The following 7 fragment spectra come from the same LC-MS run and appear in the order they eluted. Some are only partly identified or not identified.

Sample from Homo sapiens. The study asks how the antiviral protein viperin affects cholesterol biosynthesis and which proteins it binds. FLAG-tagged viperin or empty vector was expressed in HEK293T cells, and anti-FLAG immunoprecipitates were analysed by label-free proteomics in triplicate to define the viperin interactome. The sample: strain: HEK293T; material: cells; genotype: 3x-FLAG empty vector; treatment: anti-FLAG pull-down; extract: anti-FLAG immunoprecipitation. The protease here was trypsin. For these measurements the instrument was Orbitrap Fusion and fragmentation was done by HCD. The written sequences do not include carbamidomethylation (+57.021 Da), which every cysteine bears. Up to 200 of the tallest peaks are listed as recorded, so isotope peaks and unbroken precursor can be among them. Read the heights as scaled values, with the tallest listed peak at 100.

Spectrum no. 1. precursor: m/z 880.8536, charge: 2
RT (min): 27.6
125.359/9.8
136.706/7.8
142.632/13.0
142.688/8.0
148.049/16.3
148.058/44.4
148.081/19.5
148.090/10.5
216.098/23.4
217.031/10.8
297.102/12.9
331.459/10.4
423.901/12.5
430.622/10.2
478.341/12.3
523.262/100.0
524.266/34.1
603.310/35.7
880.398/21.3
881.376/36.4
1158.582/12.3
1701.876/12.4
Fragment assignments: none made
Top candidate: unknown

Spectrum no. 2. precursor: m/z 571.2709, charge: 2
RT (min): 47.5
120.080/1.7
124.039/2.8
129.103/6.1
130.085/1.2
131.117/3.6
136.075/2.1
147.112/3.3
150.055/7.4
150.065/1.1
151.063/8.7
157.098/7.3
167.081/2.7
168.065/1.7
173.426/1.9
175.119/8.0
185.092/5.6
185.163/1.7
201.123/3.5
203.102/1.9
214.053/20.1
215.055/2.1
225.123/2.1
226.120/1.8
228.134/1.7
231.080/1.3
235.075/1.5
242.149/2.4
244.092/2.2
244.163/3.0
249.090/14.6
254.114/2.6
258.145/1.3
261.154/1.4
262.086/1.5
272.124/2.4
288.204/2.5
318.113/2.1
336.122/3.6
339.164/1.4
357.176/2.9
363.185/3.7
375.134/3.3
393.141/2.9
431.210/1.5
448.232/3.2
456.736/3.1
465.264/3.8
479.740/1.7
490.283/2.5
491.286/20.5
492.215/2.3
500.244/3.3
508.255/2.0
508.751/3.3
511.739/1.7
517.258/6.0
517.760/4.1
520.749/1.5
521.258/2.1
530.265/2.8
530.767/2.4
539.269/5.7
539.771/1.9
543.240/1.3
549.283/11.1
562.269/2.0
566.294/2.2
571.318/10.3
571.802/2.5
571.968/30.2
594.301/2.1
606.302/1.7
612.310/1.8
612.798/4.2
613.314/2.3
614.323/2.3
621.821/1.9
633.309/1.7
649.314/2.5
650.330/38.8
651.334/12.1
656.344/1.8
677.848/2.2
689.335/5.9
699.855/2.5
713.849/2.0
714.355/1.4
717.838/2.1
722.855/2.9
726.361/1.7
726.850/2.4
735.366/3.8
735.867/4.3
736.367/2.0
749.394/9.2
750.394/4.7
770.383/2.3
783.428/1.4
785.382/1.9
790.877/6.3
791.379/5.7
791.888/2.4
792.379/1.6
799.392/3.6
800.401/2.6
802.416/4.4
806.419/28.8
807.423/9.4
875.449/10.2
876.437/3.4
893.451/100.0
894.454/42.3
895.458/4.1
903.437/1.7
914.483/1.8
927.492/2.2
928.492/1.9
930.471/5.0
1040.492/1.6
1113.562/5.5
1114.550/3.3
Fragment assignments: none made
Top candidate: unknown
Some peaks fit a peptide that may have been co-isolated: LQDLQGEKDALHSEK (3+, m/z 570.96): 147.112 y_1; 242.149 b_2; 357.176 b_3; 363.185 y_3; 500.244 y_4; 799.392 y_7; 927.492 y_8

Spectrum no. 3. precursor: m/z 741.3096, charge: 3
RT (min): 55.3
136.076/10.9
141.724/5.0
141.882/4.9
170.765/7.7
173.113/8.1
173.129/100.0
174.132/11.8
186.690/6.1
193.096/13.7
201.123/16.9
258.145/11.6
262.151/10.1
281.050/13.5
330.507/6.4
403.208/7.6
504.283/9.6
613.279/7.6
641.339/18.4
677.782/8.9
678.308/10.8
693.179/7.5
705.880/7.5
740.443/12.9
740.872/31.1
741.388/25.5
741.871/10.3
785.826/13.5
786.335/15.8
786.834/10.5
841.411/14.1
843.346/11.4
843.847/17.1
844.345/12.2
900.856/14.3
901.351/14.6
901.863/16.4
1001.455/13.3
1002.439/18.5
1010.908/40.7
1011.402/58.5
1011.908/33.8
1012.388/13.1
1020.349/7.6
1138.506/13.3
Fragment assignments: none made
Top candidate: unidentified

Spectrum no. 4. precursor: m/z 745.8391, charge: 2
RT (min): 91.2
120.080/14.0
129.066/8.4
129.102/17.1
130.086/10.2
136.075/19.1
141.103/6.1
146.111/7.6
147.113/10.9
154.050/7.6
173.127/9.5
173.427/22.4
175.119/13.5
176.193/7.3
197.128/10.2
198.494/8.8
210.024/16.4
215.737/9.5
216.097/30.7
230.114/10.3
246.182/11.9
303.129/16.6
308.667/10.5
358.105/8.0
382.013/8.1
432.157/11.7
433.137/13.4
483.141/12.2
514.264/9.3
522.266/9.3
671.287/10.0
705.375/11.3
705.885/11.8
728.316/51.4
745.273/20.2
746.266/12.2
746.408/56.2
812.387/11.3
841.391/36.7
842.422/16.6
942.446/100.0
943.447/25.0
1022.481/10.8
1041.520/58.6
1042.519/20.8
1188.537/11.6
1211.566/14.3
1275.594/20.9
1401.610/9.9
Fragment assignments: none made
Top candidate: no peptide assigned

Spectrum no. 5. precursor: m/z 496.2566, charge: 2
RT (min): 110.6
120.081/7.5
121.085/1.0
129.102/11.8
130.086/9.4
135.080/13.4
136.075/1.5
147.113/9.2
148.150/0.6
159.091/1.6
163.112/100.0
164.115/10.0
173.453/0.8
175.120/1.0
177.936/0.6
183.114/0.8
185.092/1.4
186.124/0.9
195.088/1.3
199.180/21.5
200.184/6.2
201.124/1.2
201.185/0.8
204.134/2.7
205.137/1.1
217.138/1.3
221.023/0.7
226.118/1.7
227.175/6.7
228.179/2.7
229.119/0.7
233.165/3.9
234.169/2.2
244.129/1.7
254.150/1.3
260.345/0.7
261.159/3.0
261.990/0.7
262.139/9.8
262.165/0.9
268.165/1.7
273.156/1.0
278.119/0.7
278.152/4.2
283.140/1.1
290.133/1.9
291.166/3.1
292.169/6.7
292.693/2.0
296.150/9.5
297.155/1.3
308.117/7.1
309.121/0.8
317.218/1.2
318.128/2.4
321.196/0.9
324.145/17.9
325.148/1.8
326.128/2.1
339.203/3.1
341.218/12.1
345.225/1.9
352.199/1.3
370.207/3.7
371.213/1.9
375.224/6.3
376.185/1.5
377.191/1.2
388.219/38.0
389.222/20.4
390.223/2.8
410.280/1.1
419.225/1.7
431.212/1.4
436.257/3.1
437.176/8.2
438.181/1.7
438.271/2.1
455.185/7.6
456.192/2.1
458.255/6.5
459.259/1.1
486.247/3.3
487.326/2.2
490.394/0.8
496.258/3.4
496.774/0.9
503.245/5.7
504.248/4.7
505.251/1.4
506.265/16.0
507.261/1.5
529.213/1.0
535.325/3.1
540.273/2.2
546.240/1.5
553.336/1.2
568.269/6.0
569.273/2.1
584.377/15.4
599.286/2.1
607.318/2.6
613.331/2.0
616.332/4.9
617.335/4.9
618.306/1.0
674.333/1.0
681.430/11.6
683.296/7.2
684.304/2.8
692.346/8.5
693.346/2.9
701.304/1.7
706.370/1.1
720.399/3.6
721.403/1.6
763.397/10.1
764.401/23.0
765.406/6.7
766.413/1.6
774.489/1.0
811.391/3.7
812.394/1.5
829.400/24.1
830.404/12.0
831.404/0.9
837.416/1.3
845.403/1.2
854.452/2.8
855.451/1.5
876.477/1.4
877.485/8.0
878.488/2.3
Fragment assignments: 147.113 y_1 +K; 204.134 y_2 +G; 291.166 y_3 +S; 419.225 y_4 +Q; 763.397 y_7 +TKD; 229.119 b_2 +EV; 458.255 b_4 +TK; 845.403 b_8; 129.102 y_1-18; 130.086 y_1-17; 186.124 y_2-18; 273.156 y_3-18; 201.124 a_2; 496.258 parent^2; 459.259 b_4 iso1
Top candidate: EVTKDQSGK (probable, 90%)
Explained intensity: 9%
Cleavages seen: 6 of 8
Species: Homo sapiens

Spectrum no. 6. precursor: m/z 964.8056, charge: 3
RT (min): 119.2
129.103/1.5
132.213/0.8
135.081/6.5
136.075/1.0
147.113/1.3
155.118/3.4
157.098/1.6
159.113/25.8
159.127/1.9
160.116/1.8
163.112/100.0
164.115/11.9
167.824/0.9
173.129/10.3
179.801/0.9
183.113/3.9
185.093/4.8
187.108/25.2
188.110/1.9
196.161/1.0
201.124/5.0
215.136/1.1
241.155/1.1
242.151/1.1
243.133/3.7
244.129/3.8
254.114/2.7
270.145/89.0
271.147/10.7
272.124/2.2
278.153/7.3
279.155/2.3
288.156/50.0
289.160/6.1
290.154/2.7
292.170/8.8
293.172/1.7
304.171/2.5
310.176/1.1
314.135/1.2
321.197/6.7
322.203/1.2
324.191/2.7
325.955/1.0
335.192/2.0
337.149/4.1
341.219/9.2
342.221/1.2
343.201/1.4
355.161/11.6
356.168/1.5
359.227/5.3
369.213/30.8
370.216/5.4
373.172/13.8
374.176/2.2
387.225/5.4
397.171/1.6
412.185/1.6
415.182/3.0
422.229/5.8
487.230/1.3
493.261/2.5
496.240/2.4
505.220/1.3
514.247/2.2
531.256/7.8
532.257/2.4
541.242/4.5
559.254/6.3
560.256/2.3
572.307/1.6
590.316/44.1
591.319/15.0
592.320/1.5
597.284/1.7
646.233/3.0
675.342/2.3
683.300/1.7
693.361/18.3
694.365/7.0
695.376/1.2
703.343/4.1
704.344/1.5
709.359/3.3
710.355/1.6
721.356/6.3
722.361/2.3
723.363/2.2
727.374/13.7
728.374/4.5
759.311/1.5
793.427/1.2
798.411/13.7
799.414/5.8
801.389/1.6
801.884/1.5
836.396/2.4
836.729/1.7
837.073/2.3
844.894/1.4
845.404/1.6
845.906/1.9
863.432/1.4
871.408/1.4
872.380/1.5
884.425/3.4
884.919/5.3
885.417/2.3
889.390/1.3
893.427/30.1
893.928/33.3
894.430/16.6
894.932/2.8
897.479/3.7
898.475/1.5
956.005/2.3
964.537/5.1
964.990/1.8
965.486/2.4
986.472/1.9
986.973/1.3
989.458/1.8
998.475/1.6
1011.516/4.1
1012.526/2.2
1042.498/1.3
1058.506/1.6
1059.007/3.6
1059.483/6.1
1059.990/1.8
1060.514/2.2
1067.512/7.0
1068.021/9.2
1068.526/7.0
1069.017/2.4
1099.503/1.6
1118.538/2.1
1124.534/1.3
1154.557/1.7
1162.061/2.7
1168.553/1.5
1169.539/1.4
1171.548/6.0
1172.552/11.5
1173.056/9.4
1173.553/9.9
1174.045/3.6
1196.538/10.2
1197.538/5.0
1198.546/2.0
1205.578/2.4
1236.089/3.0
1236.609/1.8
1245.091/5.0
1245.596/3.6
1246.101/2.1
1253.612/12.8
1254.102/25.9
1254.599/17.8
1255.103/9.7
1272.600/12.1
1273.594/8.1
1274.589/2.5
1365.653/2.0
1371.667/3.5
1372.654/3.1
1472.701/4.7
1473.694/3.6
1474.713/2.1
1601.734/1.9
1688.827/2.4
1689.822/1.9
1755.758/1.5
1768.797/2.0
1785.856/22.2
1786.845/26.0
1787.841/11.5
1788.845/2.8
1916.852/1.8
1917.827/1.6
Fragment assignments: none made
Top candidate: unidentified

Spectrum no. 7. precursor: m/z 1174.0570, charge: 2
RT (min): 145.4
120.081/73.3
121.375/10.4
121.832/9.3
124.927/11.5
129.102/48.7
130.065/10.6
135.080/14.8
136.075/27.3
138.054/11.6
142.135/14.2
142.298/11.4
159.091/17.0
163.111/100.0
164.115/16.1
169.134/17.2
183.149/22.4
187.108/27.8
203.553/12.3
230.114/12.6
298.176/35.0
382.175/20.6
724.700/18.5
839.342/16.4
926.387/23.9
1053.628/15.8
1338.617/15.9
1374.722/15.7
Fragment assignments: none made
Top candidate: unidentified